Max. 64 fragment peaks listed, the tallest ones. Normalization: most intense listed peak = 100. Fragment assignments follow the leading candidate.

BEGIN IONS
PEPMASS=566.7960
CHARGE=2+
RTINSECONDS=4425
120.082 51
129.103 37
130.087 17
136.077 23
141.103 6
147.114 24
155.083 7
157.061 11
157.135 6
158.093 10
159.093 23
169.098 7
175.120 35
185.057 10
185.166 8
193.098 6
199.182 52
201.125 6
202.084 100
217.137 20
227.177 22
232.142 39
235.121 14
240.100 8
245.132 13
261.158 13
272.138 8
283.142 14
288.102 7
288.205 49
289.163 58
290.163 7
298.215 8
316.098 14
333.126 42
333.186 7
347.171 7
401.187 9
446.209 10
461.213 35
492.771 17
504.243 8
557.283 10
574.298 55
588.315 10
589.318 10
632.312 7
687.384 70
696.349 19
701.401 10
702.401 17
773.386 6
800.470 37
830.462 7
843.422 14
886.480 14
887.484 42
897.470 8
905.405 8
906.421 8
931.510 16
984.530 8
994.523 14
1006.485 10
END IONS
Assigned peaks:
175.120,y(1)
289.163,y(2)
461.213,y(4)
574.298,y(5)
687.384,y(6)
800.470,y(7)
931.510,y(8)
202.084,b(2)
333.126,b(3)
446.209,b(4)
158.093,y(1)-NH3
272.138,y(2)-NH3
185.057,b(2)-NH3
316.098,b(3)-NH3
Peptide: SNMLLIGDNR
Chance of being right: 99%
Other candidates: nothing close
Molecular formula: C46H81N15O16S | Monoisotopic mass: 1131.5706 Da | Error: +6.0 ppm | Share of listed intensity explained: 39% | Cleavages seen: 7 of 9 | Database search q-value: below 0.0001 | From protein: Gem-associated protein 5 (A0A8R2DLY2) | Species: Bombyx mori | Neutral mass: 1131.577 Da | Order taken from the database: S1-N2, G7-D8

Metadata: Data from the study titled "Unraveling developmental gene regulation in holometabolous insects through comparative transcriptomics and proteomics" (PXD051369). The sample material stems from Bombyx mori. Sample conditions: material: whole animal; time: egg, freshly laid (white); stage: egg. Proteolytic enzyme: trypsin. The peptide ions were fragmented by HCD; the mass spectrometer was Orbitrap Exploris 480.